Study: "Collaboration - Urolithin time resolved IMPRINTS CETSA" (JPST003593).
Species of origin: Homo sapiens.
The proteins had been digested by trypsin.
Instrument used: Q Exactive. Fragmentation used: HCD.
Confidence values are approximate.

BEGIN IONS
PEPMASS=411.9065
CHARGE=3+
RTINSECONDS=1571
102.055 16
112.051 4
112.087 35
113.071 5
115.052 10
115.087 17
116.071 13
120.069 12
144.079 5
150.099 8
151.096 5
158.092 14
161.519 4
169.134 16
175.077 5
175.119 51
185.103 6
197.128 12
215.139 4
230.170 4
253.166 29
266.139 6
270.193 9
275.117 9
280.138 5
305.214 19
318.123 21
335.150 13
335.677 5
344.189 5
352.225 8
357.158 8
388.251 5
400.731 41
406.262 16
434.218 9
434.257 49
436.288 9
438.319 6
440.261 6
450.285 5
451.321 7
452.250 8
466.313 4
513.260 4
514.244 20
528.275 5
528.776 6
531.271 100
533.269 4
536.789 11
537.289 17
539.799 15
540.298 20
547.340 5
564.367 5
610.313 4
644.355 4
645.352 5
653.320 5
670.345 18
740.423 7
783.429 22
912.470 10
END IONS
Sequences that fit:
- (+304.21)-EIRPVC(+57.02)R (firm, 99%)
Modified residues: a TMTpro tag on the N-terminus and carbamidomethylation on C6; Molecular formula: C46[13C]7H93N15[15N]2O14S; Theoretical neutral mass: 1232.6984 Da; Mass error: -0.6 ppm; Explained intensity: 64%; Organism: Homo sapiens; Neutral mass: 1232.698 Da; Residues the ladder does not order: none
Annotation:
175.119 → y1
335.150 → y2
434.218 → y3
531.271 → y4
266.139 → y4++
344.189 → y5++
400.731 → y6++
434.257 → b1
547.340 → b2
352.225 → b3++
450.285 → b5++
158.092 → y1-NH3
318.123 → y2-NH3
513.260 → y4-H2O
514.244 → y4-NH3
670.345 → y5-NH3
335.677 → y5-NH3++
783.429 → y6-NH3
406.262 → a1
169.134 → internal-PV-CO
197.128 → internal-PV
270.193 → internal-IR
357.158 → internal-PVC(+57.02)
466.313 → internal-IRPV
102.055 → imm. E
112.087 → imm. R-NH3
305.214 → tag ion